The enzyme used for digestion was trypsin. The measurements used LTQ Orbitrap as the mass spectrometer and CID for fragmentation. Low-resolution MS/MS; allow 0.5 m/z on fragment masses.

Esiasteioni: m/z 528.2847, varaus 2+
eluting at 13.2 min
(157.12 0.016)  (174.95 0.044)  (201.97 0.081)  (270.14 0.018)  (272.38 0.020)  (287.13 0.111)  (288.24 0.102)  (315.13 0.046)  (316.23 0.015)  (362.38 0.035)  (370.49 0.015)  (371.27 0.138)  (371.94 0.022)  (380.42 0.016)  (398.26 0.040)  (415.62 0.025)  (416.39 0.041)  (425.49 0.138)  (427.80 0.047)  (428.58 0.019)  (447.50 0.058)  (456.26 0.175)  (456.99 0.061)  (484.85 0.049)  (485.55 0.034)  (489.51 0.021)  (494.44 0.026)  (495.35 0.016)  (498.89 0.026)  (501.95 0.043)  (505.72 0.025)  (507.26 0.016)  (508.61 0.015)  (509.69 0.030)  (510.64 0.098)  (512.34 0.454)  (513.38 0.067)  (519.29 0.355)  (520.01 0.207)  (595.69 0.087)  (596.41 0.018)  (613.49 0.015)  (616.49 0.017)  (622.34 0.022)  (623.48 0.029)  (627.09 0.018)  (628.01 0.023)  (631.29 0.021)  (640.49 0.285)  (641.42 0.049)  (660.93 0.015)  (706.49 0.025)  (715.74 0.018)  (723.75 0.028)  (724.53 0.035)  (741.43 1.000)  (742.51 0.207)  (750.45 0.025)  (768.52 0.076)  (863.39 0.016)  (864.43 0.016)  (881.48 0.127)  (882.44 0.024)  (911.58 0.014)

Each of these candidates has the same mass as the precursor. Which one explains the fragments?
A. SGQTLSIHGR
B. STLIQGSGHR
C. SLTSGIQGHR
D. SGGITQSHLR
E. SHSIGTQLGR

Select D (SGGITQSHLR).

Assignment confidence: fairly confident
Close rivals: SGGLTQSHLR [doubtful]
What each peak is, taking the likeliest candidate:
201.97 → b3
287.13 → a4
315.13 → b4
371.27 → y6^2+
398.26 → b5-18
416.39 → b5
425.49 → y3
427.80 → y7^2+
456.26 → y8^2+
484.85 → y9^2+
494.44 → y4-18
512.34 → y4
513.38 → y4 M+1
519.29 → precursor-18^2+
622.34 → y5-18
623.48 → y5-17
631.29 → b7
640.49 → y5
641.42 → y5 M+1
724.53 → y6-17
741.43 → y6
742.51 → y6 M+1
750.45 → b8-18
768.52 → b8
881.48 → b9
882.44 → b9 M+1